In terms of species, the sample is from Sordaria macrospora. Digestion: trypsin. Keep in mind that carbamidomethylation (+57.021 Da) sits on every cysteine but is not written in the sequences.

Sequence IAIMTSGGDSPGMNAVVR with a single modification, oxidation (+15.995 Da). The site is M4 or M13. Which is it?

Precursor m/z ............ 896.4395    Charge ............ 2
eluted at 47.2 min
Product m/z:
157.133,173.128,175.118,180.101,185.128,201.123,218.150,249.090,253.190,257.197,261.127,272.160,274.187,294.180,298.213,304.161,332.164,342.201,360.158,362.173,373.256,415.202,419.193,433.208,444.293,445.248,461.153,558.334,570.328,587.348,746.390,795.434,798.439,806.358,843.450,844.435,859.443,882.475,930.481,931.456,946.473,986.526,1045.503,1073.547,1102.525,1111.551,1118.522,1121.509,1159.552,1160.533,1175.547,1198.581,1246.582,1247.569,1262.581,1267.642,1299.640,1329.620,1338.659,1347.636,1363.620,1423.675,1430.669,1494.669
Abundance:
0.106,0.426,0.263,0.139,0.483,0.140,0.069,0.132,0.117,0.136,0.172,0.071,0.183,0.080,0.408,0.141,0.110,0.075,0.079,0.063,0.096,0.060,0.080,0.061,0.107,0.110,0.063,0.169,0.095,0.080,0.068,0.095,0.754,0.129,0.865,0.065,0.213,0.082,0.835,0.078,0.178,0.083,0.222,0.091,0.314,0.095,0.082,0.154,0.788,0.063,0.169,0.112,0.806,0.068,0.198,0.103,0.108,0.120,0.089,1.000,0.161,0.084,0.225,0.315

Site: M4. Peptide: IAIM[+15.9949]TSGGDSPGMNAVVR. ion(s): y8 at 843.450, y9 at 930.481 and y14 at 1347.636 | fits: M4 | does not fit: M13.

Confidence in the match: 0.99
Peak assignments: 175.118 y1, 274.187 y2, 373.256 y3, 444.293 y4, 558.334 y5, 746.390 y7, 843.450 y8, 930.481 y9, 1045.503 y10, 1102.525 y11, 1159.552 y12, 1246.582 y13, 1347.636 y14, 1494.669 y15, 185.128 b2, 298.213 b3, 445.248 b4, 1329.620 y14-H2O, 1430.669 y15-CH4SO, 157.133 a2, 249.090 int(M[+15.9949]T), 261.127 int(IM[+15.9949]), 332.164 int(AIM[+15.9949]), 362.173 int(IM[+15.9949]T), 433.208 int(AIM[+15.9949]T)